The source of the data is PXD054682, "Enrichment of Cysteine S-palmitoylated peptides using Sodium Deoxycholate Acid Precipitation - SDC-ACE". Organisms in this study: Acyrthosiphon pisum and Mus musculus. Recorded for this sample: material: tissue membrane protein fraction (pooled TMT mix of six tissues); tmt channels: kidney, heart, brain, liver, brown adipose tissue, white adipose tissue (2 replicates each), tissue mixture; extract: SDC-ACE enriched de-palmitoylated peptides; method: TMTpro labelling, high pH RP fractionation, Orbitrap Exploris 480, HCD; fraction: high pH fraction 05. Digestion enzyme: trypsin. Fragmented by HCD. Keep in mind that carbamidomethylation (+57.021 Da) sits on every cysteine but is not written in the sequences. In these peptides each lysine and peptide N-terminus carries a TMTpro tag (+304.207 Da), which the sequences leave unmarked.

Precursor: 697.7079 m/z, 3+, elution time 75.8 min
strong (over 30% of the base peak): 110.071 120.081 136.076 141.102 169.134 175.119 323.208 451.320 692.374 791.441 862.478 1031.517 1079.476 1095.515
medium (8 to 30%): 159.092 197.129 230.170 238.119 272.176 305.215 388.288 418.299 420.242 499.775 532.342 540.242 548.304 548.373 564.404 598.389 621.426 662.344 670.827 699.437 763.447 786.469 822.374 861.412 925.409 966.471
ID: DQNCQEILSTFK
P(correct): 0.99
Chemical formula: C78[13C]14H149N19[15N]4O29S; Theoretical neutral mass: 2090.0963 Da; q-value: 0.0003; Neutral mass: 2090.102 Da; Stretches of unproven order: Q5-E6
Ion assignments: 451.320 y1 +K; 598.389 y2 +F; 699.437 y3 +T; 786.469 y4 +S; 420.242 b1 +D; 548.304 b2 +Q; 662.344 b3 +N; 822.374 b4 +C; 1079.476 b6 +QE; 120.081 imm F; 305.215 cleaved tag